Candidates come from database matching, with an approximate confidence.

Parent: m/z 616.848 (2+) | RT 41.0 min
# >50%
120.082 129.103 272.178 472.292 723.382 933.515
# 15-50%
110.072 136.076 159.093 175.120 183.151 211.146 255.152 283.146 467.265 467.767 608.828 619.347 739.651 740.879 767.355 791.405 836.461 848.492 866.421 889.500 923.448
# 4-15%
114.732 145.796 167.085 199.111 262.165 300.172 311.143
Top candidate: WLPLGFLSSGR
Posterior probability: 90%
Mods: none
Monoisotopic mass: 1231.6713 Da
Explained intensity: 40%
From protein: Glycosyl transferase group 1 (DEACI_0251, A0A8S0Y1L7)
Position in protein: 197-207
Protein's organism: Acididesulfobacillus acetoxydans
Residues whose order the peaks leave open: W1-L2, G5-G10
What each peak is:
Imm-F 120.082
Imm-W 159.093
y1 175.120
a2 272.178
b2 300.172
y9^2 467.265
y9^2 isotope 467.767
y7 723.382
y8 836.461
y9 933.515

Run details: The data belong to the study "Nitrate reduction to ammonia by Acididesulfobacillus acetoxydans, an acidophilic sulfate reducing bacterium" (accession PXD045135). The origin of the sample is Acididesulfobacillus acetoxydans. Conditions of this sample: strain: DSM 29876; material: cells; medium: anoxic basal medium with glycerol and yeast extract; time: mid-exponential phase; treatment: nitrate as electron acceptor (20 mM nitrate). The proteins were cleaved with trypsin. Instrument and fragmentation method: Orbitrap Exploris 480, HCD.